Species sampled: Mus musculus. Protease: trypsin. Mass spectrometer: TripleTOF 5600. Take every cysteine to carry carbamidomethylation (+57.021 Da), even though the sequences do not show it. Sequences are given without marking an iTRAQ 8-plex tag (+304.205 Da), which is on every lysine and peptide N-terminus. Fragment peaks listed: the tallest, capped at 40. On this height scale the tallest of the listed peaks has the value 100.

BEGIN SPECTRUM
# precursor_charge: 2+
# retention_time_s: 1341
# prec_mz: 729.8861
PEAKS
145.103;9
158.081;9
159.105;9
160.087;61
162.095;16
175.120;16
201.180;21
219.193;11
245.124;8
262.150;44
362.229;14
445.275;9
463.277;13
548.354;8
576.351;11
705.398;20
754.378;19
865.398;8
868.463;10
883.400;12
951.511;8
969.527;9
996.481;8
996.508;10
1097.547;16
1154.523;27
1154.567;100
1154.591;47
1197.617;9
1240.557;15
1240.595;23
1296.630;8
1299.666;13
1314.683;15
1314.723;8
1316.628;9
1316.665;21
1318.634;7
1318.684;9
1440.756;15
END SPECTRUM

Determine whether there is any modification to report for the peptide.
No, none.

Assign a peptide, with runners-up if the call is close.
GTIEYTVESR [0.99]

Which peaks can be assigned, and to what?
y1 = 175.120, y2-NH3 = 245.124, y2 = 262.150, b1 = 362.229, b2-H2O = 445.275, b2 = 463.277, b3 = 576.351, b4 = 705.398, y6 = 754.378, y7-H2O = 865.398, b5 = 868.463, y7 = 883.400, b6-H2O = 951.511, b6 = 969.527, y8 = 996.508, y9 = 1097.547, b8 = 1197.617

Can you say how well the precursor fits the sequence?
The calculated m/z is 729.8907, so the error is -6.3 ppm.

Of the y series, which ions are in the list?
y1, y2, y6, y7, y8 and y9.

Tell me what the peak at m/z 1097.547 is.
m/z 1097.547 is identified as y9, representing the last 9 residues (TIEYTVESR), charge 1+.

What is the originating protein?
Oxidation resistance protein 1 (Oxr1, Q4KMM3), residues 96 to 105.